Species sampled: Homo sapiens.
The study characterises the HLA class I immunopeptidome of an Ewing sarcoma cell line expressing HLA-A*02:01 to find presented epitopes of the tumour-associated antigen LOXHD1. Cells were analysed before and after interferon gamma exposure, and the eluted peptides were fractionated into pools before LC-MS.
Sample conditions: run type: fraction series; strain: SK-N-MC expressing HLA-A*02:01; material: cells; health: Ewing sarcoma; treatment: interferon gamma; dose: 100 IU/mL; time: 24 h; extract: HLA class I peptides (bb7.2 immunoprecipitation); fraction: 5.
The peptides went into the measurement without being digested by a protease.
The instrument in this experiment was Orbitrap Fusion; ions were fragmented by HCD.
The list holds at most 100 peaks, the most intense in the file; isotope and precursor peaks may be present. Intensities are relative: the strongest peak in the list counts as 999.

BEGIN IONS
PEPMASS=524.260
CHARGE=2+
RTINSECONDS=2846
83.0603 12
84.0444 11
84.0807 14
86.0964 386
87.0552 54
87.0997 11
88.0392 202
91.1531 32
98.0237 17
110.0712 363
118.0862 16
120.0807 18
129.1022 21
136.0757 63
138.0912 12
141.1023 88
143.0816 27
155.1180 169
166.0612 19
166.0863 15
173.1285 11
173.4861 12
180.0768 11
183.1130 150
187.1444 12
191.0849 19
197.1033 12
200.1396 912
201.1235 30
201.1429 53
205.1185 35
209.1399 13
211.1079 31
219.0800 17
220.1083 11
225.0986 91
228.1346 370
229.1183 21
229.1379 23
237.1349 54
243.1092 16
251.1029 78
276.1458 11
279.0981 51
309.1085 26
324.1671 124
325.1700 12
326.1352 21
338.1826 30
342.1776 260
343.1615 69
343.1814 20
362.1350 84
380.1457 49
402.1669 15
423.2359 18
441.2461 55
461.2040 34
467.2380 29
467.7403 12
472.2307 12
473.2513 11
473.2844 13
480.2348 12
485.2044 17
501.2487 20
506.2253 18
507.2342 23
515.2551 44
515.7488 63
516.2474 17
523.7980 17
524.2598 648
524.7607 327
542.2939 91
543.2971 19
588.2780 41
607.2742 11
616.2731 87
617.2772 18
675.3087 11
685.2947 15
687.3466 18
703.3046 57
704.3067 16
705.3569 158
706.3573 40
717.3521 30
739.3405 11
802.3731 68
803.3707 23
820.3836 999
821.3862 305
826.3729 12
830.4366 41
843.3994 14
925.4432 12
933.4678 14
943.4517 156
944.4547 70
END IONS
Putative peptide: NIDYTVHSV
Certainty: high, 99%
Modified residues: none; Calculated monoisotopic mass: 1046.5033 Da; Backbone bonds with an ion: 8 of 8; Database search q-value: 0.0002; From protein: Tripeptidyl-peptidase 2 (TPP2, P29144); Organism: Homo sapiens; Residues the ladder does not order: none
Assignments: {"118.0862": "y(1)", "205.1185": "y(2)", "342.1776": "y(3)", "441.2461": "y(4)", "542.2939": "y(5)", "705.3569": "y(6)", "820.3836": "y(7)", "933.4678": "y(8)", "467.2380": "y(8)++", "228.1346": "b(2)", "343.1615": "b(3)", "506.2253": "b(4)", "607.2742": "b(5)", "843.3994": "b(7)", "324.1671": "y(3)-H2O", "423.2359": "y(4)-H2O", "687.3466": "y(6)-H2O", "802.3731": "y(7)-H2O", "211.1079": "b(2)-NH3", "326.1352": "b(3)-NH3", "826.3729": "b(7)-NH3", "87.0552": "a(1)", "200.1396": "a(2)", "515.2551": "precursor-H2O++", "515.7488": "precursor-NH3++", "524.2598": "precursor++", "173.1285": "internal TV-CO", "183.1130": "internal TV-H2O", "197.1033": "internal HS-CO", "201.1235": "internal TV", "209.1399": "internal VH-CO", "225.0986": "internal HS", "229.1183": "internal ID", "237.1349": "internal VH", "251.1029": "internal DY-CO", "279.0981": "internal DY", "338.1826": "internal TVH", "362.1350": "internal DYT-H2O", "380.1457": "internal DYT", "501.2487": "internal YTVH", "86.0964": "immonium L/I", "88.0392": "immonium D", "110.0712": "immonium H", "136.0757": "immonium Y", "87.0997": "immonium L/I isotope", "201.1429": "a(2) isotope", "229.1379": "b(2) isotope", "325.1700": "y(3)-H2O isotope", "343.1814": "y(3) isotope", "467.7403": "y(8)++ isotope", "516.2474": "precursor-NH3++ isotope", "524.7607": "precursor++ isotope", "543.2971": "y(5) isotope", "706.3573": "y(6) isotope", "803.3707": "y(7)-H2O isotope", "821.3862": "y(7) isotope"}